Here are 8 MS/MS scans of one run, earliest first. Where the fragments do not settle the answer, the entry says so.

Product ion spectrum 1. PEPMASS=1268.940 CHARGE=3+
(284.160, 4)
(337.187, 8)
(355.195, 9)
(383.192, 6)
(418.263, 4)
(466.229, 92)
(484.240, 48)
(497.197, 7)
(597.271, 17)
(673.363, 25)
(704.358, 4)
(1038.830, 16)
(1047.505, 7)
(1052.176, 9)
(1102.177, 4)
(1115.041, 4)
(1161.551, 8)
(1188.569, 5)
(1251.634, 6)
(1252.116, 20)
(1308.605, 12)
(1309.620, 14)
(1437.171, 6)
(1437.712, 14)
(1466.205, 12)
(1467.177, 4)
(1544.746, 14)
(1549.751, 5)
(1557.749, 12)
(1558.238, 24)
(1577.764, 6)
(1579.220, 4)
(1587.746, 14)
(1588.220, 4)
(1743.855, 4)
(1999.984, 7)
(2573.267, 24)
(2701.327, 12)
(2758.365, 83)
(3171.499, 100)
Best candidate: QASVTM[+15.9949]GPSGN[+0.9840]GGAAGAFLDAALAQHVFNSANAGNDLSAK
Certainty: 0.65
Runners-up: QASVTM[+15.9949]GPSGNGGAAGAFLDAALAQHVFNSANAGNDLSAK at M+1 (prob. 0.15); QASVTM[+15.9949]GPSGNGGAAGAFLDAALAQ[+0.9840]HVFNSANAGNDLSAK (prob. 0.05)
Neutral mass: 3803.798 Da
Identified fragments for the first candidate: 418.263 -> y4+ | 704.358 -> y7+ | 1047.505 -> y11+ | 1161.551 -> y12+ | 1251.634 -> y25++ | 1308.605 -> y13+ | 1309.620 -> y13+ 13C | 1437.171 -> y30++ | 1544.746 -> y15+ | 1557.749 -> y33++ | 1558.238 -> y33++ 13C | 1577.764 -> y34-NH3++ | 1743.855 -> y17+ | 2573.267 -> y26+ | 2701.327 -> y28+ | 2758.365 -> y29+ | 3171.499 -> y34+

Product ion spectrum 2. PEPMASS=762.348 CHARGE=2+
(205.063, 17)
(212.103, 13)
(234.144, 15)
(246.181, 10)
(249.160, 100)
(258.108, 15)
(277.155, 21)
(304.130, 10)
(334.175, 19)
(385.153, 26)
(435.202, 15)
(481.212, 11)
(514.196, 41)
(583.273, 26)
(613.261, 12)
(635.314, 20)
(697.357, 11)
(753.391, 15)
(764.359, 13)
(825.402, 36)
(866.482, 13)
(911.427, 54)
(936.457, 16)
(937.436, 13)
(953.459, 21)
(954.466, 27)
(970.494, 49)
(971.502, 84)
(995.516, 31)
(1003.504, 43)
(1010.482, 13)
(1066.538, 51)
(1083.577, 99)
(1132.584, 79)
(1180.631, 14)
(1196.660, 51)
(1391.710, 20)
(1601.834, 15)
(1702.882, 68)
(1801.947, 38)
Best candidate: C[+39.9949]IQEVFESLC[+57.0215]QK
Certainty: 0.70
Runners-up: n/a
Neutral mass: 1522.681 Da
Identified fragments: 385.153 -> b3+ | 435.202 -> y3+ | 514.196 -> b4+ | 613.261 -> b5+ | 635.314 -> y5+ | 764.359 -> y6+ | 911.427 -> y7+ | 1010.482 -> y8+

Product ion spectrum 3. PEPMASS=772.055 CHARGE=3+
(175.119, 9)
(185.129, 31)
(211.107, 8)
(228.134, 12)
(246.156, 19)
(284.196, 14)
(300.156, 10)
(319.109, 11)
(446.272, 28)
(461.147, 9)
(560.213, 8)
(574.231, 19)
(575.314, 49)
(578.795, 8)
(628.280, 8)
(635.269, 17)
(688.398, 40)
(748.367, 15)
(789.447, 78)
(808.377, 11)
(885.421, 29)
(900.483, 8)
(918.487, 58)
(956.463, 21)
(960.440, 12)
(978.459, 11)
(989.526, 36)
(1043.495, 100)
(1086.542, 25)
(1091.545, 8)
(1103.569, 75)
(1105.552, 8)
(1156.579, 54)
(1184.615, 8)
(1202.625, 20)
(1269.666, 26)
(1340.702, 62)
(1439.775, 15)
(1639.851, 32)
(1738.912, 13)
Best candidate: LAVFDFDSTLVDAETIESLAR at M+2
Certainty: 0.90
Runners-up: n/a
Monoisotopic mass: 2311.1584 Da; Share of listed intensity explained: 46%; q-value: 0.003; Neutral mass: 2313.143 Da (M+2 peak)
Identified fragments: 175.119 -> y1+ | 185.129 -> b2+ | 246.156 -> y2+ | 284.196 -> b3+ | 446.272 -> y4+ | 575.314 -> y5+ | 688.398 -> y6+ | 789.447 -> y7+ | 900.483 -> y8-H2O+ | 918.487 -> y8+ | 978.459 -> b9-H2O+ | 989.526 -> y9+ | 1086.542 -> y10-H2O+ | 1091.545 -> b10-H2O+ | 1156.579 -> precursor++

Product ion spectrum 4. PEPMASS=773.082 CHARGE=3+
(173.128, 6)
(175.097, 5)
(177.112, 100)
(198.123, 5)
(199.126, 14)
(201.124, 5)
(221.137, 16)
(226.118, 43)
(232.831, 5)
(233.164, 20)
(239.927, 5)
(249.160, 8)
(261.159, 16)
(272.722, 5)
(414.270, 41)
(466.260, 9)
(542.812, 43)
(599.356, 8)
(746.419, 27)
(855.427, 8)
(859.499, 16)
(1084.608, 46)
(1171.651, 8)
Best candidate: FLIEGFYYLSPQIFNAPGIK
Certainty: 0.85
Runners-up: n/a
Monoisotopic mass: 2316.2194 Da; Share of listed intensity explained: 65%; Neutral mass: 2316.224 Da
Identified fragments: 173.128 -> LS-CO internal | 198.123 -> PQ-CO internal | 199.126 -> y4-NH3++ | 201.124 -> LS internal | 226.118 -> PQ internal | 233.164 -> a2+ | 261.159 -> b2+ | 414.270 -> y4+ | 542.812 -> y10++ | 599.356 -> y6+ | 746.419 -> y7+ | 859.499 -> y8+ | 1084.608 -> y10+ | 1171.651 -> y11+

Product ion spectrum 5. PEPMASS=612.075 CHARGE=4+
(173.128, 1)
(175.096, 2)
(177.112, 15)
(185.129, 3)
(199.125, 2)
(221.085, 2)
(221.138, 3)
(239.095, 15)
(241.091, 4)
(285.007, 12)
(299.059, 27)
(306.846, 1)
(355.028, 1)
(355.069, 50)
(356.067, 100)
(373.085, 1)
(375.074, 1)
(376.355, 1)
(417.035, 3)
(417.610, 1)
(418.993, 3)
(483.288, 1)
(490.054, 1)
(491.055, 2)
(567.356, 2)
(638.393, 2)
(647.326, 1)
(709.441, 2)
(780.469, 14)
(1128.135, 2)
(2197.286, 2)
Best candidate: ALEDNDDPNRIADLIAAALH[+57.0215]LK
Certainty: 0.35
Runners-up: n/a
Neutral mass: 2444.271 Da
Identified fragments: 185.129 -> b2+ | 567.356 -> y4+ | 638.393 -> y5+ | 709.441 -> y6+ | 780.469 -> y7+

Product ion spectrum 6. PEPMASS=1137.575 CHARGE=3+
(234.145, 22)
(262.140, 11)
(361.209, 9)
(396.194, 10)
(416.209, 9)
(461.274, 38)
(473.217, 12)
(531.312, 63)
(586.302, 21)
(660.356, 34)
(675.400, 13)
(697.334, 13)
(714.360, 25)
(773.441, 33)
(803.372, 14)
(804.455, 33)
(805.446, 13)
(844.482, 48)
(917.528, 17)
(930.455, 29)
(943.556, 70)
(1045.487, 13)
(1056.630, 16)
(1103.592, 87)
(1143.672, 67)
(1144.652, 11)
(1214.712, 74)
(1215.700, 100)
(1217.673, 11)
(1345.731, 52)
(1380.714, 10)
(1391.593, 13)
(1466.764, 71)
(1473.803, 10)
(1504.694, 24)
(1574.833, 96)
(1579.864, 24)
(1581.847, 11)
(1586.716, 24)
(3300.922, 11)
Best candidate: LMNNLQSQC[+57.0215]TSNINSITQM[+15.9949]ASIVALEGLVDK at M+2
Certainty: 0.85
Runners-up: n/a
Monoisotopic mass: 3407.6735 Da; Share of listed intensity explained: 42%; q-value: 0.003; Neutral mass: 3409.703 Da (M+2 peak)
Identified fragments: 262.140 -> y2+ | 361.209 -> y3+ | 473.217 -> b4+ | 531.312 -> y5+ | 586.302 -> b5+ | 660.356 -> y6+ | 697.334 -> b6-NH3+ | 714.360 -> b6+ | 773.441 -> y7+ | 844.482 -> y8+ | 943.556 -> y9+ | 1056.630 -> y10+ | 1143.672 -> y11+ | 1214.712 -> y12+ | 1391.593 -> b12+ | 1504.694 -> b13+

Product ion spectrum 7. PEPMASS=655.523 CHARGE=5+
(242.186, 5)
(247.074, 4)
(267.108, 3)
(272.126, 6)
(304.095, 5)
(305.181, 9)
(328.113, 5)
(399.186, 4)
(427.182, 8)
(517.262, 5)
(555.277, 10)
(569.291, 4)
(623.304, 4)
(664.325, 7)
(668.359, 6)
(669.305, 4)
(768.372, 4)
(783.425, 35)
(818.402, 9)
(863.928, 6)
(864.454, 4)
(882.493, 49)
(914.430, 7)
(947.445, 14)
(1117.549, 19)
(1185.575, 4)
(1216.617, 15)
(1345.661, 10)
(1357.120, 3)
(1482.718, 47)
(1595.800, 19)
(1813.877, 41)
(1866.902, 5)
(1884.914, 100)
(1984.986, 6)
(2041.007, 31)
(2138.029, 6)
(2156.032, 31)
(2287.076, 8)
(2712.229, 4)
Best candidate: TLLKPDDVMDGVASMIH[+57.0215]EVGIEAMFPDGTK
Certainty: 0.20
Runners-up: TLLKPDDVMDGVASMIHEVGIEAM[+57.0215]FPDGTK (prob. 0.05); TLLKPDDVMDGVASMIHEVGIE[+57.0215]AMFPDGTK (prob. 0.05)
Neutral mass: 3272.579 Da
Identified fragments for the first candidate: 304.095 -> MDG internal | 305.181 -> y3+ | 328.113 -> PDD internal | 427.182 -> PDDV internal | 517.262 -> y5+ | 664.325 -> y6+ | 783.425 -> b7+ | 882.493 -> b8+ | 1185.575 -> b11+ | 1813.877 -> y16-H2O+

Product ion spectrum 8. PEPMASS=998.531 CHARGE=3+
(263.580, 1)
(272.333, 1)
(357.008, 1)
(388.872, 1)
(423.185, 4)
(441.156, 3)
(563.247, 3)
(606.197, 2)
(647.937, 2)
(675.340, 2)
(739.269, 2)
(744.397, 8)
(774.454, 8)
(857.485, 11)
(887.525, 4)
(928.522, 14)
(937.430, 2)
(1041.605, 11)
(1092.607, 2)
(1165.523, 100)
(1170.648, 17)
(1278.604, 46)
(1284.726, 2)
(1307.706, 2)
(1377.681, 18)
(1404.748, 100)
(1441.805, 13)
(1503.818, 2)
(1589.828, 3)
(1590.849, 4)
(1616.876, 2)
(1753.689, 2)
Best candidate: RH[+57.0215]GGDEDLLDIVLVPGAYELPFILER
Certainty: 0.10
Runners-up: [+57.0215]-RHGGDEDLLDIVLVPGAYELPFILER (prob. 0.10); [+57.0215]-RHGGDEDLLDLVLVPGAYELPFILER (prob. 0.10)
Neutral mass: 2992.571 Da
Identified fragments for the first candidate: 774.454 -> y6+ | 887.525 -> y7+ | 937.430 -> b8+ | 1165.523 -> b10+ | 1278.604 -> b11+ | 1307.706 -> y11+ | 1377.681 -> b12+ | 1404.748 -> y12+ | 1503.818 -> y13+ | 1589.828 -> b14+ | 1616.876 -> y14+

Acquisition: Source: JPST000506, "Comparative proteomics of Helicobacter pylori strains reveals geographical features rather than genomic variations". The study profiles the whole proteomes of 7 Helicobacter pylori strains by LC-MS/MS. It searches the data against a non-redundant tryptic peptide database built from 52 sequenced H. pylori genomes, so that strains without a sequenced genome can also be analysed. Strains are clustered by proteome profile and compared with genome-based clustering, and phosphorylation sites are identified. Sample details: organism: Helicobacter pylori. Digestion was done with trypsin.